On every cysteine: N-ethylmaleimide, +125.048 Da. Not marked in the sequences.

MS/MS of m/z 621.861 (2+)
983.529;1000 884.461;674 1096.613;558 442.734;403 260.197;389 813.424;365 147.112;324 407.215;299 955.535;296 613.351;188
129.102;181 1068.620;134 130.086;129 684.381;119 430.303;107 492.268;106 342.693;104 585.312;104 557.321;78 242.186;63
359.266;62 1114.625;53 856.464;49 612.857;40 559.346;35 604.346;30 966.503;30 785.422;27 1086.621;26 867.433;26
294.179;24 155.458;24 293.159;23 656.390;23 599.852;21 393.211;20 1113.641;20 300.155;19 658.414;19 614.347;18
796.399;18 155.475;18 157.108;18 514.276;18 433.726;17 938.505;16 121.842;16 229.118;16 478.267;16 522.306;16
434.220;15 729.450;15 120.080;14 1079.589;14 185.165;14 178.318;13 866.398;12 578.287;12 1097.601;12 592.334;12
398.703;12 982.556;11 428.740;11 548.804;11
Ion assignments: 129.102 -> y(1)-H2O | 130.086 -> y(1)-NH3 | 147.112 -> y(1) | 229.118 -> int(VE) | 242.186 -> y(2)-H2O | 260.197 -> y(2) | 293.159 -> b(6) 2+ | 300.155 -> int(AVE) | 342.693 -> b(7) 2+ | 359.266 -> y(3) | 398.703 -> b(8)-NH3 2+ | 407.215 -> b(8) 2+ | 430.303 -> y(4) | 433.726 -> b(9)-H2O 2+ | 434.220 -> b(9)-NH3 2+ | 442.734 -> b(9) 2+ | 492.268 -> b(10) 2+ | 514.276 -> b(5) | 559.346 -> y(5) | 585.312 -> b(6) | 612.857 -> p-H2O 2+ | 613.351 -> p-NH3 2+ | 656.390 -> a(7) | 658.414 -> y(6) | 684.381 -> b(7) | 729.450 -> y(7) | 796.399 -> b(8)-NH3 | 813.424 -> b(8) | 856.464 -> a(9) | 867.433 -> b(9)-NH3 | 884.461 -> b(9) | 955.535 -> a(10) | 966.503 -> b(10)-NH3 | 983.529 -> b(10) | 1068.620 -> a(11) | 1079.589 -> b(11)-NH3 | 1086.621 -> y(11) | 1096.613 -> b(11)
Leading candidate: RGTQAAVEAVLK (high)
Intensity explained: 92%
Bonds covered: 8 of 11
Neutral mass: 1241.707 Da

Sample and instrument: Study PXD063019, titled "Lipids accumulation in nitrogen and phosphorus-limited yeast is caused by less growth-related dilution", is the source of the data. Organisms in this study: Yarrowia lipolytica and Rhodotorula toruloides. Protein cleavage by trypsin. Note that fragmentation was by HCD.